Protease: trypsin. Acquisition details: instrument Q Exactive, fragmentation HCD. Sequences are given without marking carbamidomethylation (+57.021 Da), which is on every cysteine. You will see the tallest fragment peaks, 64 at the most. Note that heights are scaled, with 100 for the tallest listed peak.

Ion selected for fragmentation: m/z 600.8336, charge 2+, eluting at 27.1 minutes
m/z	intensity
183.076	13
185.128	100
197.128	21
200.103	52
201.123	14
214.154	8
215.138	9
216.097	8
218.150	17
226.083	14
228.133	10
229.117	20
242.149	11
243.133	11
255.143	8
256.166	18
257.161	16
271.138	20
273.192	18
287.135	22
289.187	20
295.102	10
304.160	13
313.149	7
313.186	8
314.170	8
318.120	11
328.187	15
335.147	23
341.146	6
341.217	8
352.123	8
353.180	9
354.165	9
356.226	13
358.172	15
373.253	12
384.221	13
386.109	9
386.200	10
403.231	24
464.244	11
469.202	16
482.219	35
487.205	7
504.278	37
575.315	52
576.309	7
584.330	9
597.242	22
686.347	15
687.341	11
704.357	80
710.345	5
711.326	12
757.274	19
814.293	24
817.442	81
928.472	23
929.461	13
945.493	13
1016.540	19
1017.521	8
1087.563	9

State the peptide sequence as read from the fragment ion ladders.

The precursor ion (m/z 600.8336, charge 2+) has a neutral mass of 1199.653 Da.

Beginning at water plus a proton (19.018), read the y ions from the C-terminus:
y2 218.150: +199.132 = a gap (could be A + K, in either order)
y3 289.187: +71.037 = A
y4 403.231: +114.044 = N
y5 504.278: +101.047 = T
y6 575.315: +71.037 = A
y7 704.357: +129.042 = E
y8 817.442: +113.085 = L/I
y9 945.493: +128.051 = Q
y10 1016.540: +71.047 = A
Difference between MH+ and the last y ion: 184.12 = a gap (could be A + L/I, in either order)

From the N-terminus, the b series, with one proton (1.007) as its origin:
b2 185.128: +184.121 = a gap (could be A + L/I, in either order)
b3 256.166: +71.038 = A
b4 384.221: +128.055 = Q

From these steps alone: <gap 184.121>AQLEATNA<gap 199.132>. Mass does not tell L from I, so L stands for either.

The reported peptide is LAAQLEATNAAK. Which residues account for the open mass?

184.121 Da is LA, whose residues add up to 184.121.
199.132 Da is AK, whose residues add up to 199.132.
Whole peptide: calculated 1199.651 Da, measured 1199.653.

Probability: 99%
Fragment annotation: 185.128 [b2] | 817.442 [y8] | 704.357 [y7] | 575.315 [y6] | 200.103 [internal AQ] | 504.278 [y5] | 403.231 [y4] | 928.472 [y9-NH3] | 287.135 [internal ATN] | 289.187 [y3] | 271.138 [internal AAQ] | 1016.540 [y10] | 256.166 [b3] | 218.150 [y2] | 358.172 [internal ATNA] | 686.347 [y7-H2O] | 201.123 [y2-NH3] | 384.221 [b4] | 945.493 [y9] | 464.244 [y9-H2O^2] | 242.149 [internal QL] | 243.133 [internal LE] | 386.200 [y4-NH3] | 215.138 [internal LE-CO] | 214.154 [internal QL-CO] | 216.097 [internal TN] | 313.186 [internal AQL] | 314.170 [internal LEA]